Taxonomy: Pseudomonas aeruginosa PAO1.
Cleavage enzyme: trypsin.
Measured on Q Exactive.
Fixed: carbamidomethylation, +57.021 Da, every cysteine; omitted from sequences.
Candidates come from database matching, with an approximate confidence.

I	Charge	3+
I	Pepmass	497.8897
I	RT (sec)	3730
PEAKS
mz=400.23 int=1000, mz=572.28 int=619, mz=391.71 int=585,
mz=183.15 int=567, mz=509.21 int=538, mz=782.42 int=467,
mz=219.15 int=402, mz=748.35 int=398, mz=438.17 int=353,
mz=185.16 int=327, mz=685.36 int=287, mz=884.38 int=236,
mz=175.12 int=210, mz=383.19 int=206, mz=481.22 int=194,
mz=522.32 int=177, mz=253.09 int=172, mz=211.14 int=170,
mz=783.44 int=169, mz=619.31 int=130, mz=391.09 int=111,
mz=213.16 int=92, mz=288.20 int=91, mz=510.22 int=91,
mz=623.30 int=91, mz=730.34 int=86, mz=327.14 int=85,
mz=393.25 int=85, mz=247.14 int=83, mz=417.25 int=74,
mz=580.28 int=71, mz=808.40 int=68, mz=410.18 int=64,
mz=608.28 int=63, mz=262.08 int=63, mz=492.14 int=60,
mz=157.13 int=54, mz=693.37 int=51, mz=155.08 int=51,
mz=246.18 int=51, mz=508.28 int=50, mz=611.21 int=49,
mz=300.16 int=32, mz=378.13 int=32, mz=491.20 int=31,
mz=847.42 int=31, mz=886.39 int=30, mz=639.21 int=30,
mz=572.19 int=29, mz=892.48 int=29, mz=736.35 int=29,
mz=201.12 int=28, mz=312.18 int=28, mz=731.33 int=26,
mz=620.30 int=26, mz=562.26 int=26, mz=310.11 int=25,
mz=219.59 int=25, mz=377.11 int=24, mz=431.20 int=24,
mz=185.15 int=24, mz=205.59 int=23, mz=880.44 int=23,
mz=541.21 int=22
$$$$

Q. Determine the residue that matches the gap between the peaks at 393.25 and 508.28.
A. The residue matching the gap of 115.03 is aspartate (D), residue mass 115.03.

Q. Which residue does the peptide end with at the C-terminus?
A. Lysine, K.

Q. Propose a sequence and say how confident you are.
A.
- HDGQAVTCDDFVK	99%

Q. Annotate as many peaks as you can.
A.
b4^2+: 219.59
y2: 246.18
b2: 253.09
b3: 310.11
y3: 393.25
a4: 410.18
b4: 438.17
a5: 481.22
b5-H2O: 491.20
y4: 508.28
b5: 509.21
b10-H2O^2+: 541.21
a6: 580.28
b6: 608.28
y5: 623.30
y7: 884.38
Probably co-isolated: VIPIGDPQR, charge 2, m/z 497.79; its peaks: y1 175.12, b2 213.16, y3 400.23, y5 572.28, y6 685.36, y7 782.42